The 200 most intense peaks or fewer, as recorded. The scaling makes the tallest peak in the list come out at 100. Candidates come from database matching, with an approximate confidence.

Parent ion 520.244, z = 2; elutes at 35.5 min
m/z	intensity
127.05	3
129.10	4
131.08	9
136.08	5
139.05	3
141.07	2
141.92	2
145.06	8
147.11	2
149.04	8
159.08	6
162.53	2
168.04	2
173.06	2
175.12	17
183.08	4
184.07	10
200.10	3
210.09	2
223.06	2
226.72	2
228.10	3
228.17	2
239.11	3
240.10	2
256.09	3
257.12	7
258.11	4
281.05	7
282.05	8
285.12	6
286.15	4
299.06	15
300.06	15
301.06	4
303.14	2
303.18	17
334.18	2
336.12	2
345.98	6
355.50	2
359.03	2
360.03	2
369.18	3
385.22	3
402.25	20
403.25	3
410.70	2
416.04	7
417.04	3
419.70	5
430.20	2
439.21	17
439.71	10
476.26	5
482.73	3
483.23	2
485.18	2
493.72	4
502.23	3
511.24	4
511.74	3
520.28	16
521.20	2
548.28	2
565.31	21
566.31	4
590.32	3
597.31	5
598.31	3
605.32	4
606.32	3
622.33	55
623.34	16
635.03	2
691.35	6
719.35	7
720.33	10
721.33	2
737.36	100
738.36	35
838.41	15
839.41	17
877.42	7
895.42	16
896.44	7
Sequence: GSGTN[+0.9840]GYVQR
Conf.: 99%
Chemical formula: C42H66N14O17
Monoisotopic mass: 1038.4730 Da
Bonds covered: 8 of 9
From protein: Serine/arginine repetitive matrix protein 2 (SRRM2, Q9UQ35)
Location: 12-21
Species: Homo sapiens
Measured neutral mass: 1038.473 Da
Stretches of unproven order: G1-S2
What each peak is: 127.05 b2-H2O, 131.08 int. GT-CO, 136.08 Imm-Y, 141.07 int. GT-H2O, 145.06 b2, 159.08 int. GT, 173.06 int. N[+0.9840]G, 175.12 y1, 184.07 b3-H2O, 285.12 b4-H2O, 286.15 y2-NH3, 303.18 y2, 336.12 int. N[+0.9840]GY, 369.18 y6++, 385.22 y3-NH3, 402.25 y3, 403.25 y3 M+1, 410.70 y7-H2O++, 419.70 y7++, 439.21 y8-H2O++, 439.71 y8-H2O++ M+1, 482.73 y9-H2O++, 483.23 y9-H2O++ M+1, 511.24 precursor-H2O++, 511.74 precursor-H2O++ M+1, 548.28 y4-NH3, 565.31 y4, 566.31 y4 M+1, 622.33 y5, 623.34 y5 M+1, 720.33 y6-NH3, 721.33 y6-NH3 M+1, 737.36 y6, 738.36 y6 M+1, 838.41 y7, 877.42 y8-H2O, 895.42 y8

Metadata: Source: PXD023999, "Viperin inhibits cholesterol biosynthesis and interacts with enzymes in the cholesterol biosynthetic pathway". Taxon: Homo sapiens. The study asks how the antiviral protein viperin affects cholesterol biosynthesis and which proteins it binds. FLAG-tagged viperin or empty vector was expressed in HEK293T cells, and anti-FLAG immunoprecipitates were analysed by label-free proteomics in triplicate to define the viperin interactome. enzyme=trypsin. Instrument: Orbitrap Fusion (fragmentation by HCD).